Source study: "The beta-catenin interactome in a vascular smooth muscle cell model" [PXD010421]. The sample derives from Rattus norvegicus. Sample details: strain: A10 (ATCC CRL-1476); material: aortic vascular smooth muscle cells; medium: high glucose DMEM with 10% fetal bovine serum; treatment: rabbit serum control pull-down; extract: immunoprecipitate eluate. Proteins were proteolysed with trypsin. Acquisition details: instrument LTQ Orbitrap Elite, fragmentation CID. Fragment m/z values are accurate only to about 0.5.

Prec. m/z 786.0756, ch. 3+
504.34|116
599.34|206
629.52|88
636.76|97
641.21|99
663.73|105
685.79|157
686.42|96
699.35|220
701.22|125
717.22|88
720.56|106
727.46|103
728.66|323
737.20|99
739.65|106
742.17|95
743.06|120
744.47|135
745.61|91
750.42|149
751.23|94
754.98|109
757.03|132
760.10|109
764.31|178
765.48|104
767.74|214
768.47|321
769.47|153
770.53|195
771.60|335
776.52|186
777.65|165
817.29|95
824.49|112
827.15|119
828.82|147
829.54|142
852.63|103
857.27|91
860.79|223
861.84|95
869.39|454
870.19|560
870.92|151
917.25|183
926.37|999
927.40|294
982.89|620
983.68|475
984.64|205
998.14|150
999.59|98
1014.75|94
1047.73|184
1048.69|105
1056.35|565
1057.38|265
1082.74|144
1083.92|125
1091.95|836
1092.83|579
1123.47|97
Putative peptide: unidentified
Precursor neutral mass: 2355.205 Da